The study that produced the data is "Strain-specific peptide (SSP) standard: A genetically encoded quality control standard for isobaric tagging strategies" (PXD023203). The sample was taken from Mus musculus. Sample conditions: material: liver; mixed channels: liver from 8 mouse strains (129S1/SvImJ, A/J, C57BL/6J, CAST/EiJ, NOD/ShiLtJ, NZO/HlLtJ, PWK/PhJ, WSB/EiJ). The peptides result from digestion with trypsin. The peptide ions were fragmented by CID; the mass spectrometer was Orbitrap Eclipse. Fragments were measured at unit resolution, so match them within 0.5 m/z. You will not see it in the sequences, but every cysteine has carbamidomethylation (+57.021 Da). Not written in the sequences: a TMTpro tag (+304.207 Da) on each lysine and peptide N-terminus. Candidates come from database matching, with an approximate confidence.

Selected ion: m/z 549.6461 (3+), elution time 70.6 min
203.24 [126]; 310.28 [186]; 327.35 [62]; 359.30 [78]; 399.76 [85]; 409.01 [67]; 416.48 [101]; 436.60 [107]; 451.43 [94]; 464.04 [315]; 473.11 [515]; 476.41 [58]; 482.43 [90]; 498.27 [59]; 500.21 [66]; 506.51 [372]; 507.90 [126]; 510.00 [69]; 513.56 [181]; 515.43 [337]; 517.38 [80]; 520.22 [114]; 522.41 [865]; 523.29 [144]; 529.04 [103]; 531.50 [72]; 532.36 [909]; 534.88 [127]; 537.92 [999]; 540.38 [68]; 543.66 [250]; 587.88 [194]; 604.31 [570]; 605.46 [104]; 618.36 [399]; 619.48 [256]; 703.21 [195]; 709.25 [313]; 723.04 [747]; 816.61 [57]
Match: VLTPTQVMNRPS (prob. 99%)
Modified residues: only the fixed ones
Formula: C65[13C]7H124N18[15N]2O21S
Error: +1.1 ppm
Matched intensity: 53%
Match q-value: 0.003
Source protein: Phosphatidylethanolamine-binding protein 1 (Pebp1, P70296)
Protein's organism: Mus musculus
Termini: one end was not made by the enzyme
What each peak is: 203.24 y2; 359.30 y3; 416.48 y7++; 464.04 b6-H2O++; 473.11 y4; 513.56 b7-H2O++; 515.43 y9++; 517.38 b2; 522.41 b7++; 543.66 precursor-H2O+++; 587.88 b8++; 604.31 y5; 605.46 y5 isotope; 618.36 b3; 703.21 y6; 723.04 b10++; 816.61 b5